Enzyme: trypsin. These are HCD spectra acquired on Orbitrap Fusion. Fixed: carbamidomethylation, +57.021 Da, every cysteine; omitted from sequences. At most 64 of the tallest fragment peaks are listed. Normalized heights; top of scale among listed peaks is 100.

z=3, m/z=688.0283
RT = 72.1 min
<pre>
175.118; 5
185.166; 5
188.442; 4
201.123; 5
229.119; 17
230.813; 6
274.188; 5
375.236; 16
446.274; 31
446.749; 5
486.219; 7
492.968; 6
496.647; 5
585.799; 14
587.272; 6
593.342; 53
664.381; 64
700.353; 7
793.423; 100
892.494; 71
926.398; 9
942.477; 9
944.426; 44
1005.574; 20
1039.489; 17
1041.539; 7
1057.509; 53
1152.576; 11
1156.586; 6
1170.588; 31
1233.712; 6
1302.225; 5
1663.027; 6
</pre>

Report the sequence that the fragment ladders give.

Neutral precursor mass: 2061.063 Da, from m/z 688.0283 at charge 3+.

In the y series, reading runs from the C-terminus and begins at water plus a proton (19.018):
y1 175.118: +156.100 = R
y2 274.188: +99.070 = V
y3 375.236: +101.048 = T
y4 446.274: +71.038 = A
y5 593.342: +147.068 = F
y6 664.381: +71.039 = A
y7 793.423: +129.042 = E
y8 892.494: +99.071 = V
y9 1005.574: +113.080 = L/I
The whole peptide (MH+) lies 1056.50 above the last y ion, matching residues not identified by this step

b ladder, read from the N-terminal end, beginning with a proton (1.007):
b2 229.119: +228.112 = maybe D + L/I, or E + V, or M + P; order not shown
b ion 486.219: +257.100 = maybe A + W, or C(+57.02) + P, or E + Q; order not shown
b ion 587.272: +101.053 = T
b ion 700.353: +113.081 = L/I
b ion 944.426: +244.073 = maybe D + E, or M(+15.99) + P; order not shown
b ion 1057.509: +113.083 = L/I
b ion 1170.588: +113.079 = L/I

So far the sequence reads [228.112 Da][257.100 Da]TL[244.073 Da]LLVEAFATVR, with masses in place of the unread parts. Mass does not tell L from I, so L stands for either.

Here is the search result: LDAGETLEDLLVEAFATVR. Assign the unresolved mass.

The gap of 228.112 is LD, calculated 228.111.
The gap of 257.100 is AGE, calculated 257.101.
The gap of 244.073 is ED, calculated 244.070.
Total: 2061.063 Da calculated, 2061.063 Da from the precursor.

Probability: 99%
Interpreted peaks:
175.118 → y1
274.188 → y2
375.236 → y3
446.274 → y4
593.342 → y5
664.381 → y6
793.423 → y7
892.494 → y8
446.749 → y8++
1005.574 → y9
229.119 → b2
486.219 → b5
587.272 → b6
700.353 → b7
944.426 → b9
1057.509 → b10
1170.588 → b11
1039.489 → b10-H2O
1152.576 → b11-H2O
201.123 → a2